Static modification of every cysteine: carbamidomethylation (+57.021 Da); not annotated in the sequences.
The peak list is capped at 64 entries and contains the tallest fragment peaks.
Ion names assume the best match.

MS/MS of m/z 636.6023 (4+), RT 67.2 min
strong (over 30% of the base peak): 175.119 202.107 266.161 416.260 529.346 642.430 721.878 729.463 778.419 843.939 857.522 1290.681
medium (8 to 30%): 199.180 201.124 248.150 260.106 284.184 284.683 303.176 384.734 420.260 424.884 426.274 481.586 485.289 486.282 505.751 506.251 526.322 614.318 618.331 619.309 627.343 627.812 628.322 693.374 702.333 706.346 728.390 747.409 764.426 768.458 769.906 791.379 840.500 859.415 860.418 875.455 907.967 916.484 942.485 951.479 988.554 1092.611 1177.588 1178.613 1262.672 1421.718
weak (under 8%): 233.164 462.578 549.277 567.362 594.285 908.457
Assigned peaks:
| m/z | ion |
|---|---|
| 729.463 | y6 |
| 778.419 | b14^2+ |
| 721.878 | b13^2+ |
| 529.346 | y4 |
| 857.522 | y7 |
| 266.161 | b2 |
| 416.260 | y3 |
| 642.430 | y5 |
| 843.939 | b15^2+ |
| 175.119 | y1 |
| 988.554 | y8 |
| 840.500 | y7-NH3 |
| 303.176 | y2 |
| 248.150 | b2-H2O |
| 201.124 | int(SL) |
| 942.485 | b17-H2O^2+ |
| 420.260 | y7-H2O^2+ |
| 627.812 | b11-H2O^2+ |
| 706.346 | b6 |
| 693.374 | b12^2+ |
| 481.586 | b13^3+ |
| 260.106 | int(MQ) |
| 951.479 | b17^2+ |
| 907.967 | b16^2+ |
| 769.906 | b14-NH3^2+ |
| 424.884 | b11^3+ |
| 462.578 | b12^3+ |
Candidate: HKPDLDQRPANLGLMQSLLLQR
Probability correct: 99%
Other contenders: n/a
Formula: C110H187N35O32S
Theoretical neutral mass: 2542.3802 Da
Precursor mass error: -0.0 ppm
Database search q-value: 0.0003
Species: Mus musculus
Precursor neutral mass: 2542.380 Da
Residues the ladder does not order: H1-K2, P3-D6, Q7-N11

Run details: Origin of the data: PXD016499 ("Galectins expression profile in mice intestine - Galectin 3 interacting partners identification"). Organism: Mus musculus. Recorded for this sample: strain: C57BL/6; material: jejunum enterocytes. Digestion protease: trypsin. Peptides were fragmented with HCD.